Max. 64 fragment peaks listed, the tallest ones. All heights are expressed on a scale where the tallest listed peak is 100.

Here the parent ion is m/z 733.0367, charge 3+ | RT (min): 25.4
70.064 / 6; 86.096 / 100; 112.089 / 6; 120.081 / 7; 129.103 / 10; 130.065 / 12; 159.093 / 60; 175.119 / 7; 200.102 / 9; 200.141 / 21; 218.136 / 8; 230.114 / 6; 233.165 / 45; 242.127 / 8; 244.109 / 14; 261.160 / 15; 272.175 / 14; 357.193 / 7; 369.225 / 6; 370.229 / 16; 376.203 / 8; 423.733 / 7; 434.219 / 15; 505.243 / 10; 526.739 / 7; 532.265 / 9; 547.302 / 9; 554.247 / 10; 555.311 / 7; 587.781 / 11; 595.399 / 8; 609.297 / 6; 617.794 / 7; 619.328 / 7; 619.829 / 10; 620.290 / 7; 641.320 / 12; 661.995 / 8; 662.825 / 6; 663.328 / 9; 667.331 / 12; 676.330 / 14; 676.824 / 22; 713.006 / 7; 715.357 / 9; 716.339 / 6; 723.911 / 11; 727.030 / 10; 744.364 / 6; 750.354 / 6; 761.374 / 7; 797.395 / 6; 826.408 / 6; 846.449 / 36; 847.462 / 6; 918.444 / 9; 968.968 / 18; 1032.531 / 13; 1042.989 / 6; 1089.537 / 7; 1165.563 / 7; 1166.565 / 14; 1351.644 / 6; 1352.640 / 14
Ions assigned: 70.064 imm P | 86.096 imm L/I | 120.081 imm F | 159.093 imm W | 175.119 y1 | 233.165 a2 | 244.109 internal GW | 261.160 b2 | 357.193 internal GWI | 423.733 y8^2 | 434.219 y4 | 547.302 y5 | 676.330 b11^2 | 715.357 y7-H2O | 716.339 y7-NH3 | 727.030 precursor-H2O^3 | 750.354 y14-NH3^2 | 761.374 b13^2 | 846.449 y8 | 918.444 y16^2 | 968.968 y17^2 | 1032.531 y9 | 1089.537 y10 | 1165.563 b10 | 1351.644 b11
Putative IDs:
* IFTYRDPNTGWIGELGAMR, high
Modified residues: none | Molecular formula: C99H149N27O28S | Calculated mass: 2196.0786 Da | Mass error: +4.4 ppm | Matched intensity: 54% | Bond coverage: 9 of 18 | Protein: L-amino-acid oxidase (IL4I1, A0A5F5PJ15) | Protein positions: 120-138 | Measured neutral mass: 2196.088 Da | Residues the ladder does not order: I1-F2, Y4-T9, I12-G13, G16-M18

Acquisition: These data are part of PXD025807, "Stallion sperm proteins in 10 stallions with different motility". Source species: Equus caballus. Conditions of this sample: material: spermatozoa; method: reversed-phase UHPLC, positive ESI, Q-TOF, auto MS/MS, label-free. Digestion enzyme: trypsin. Which fragmentation method? CID.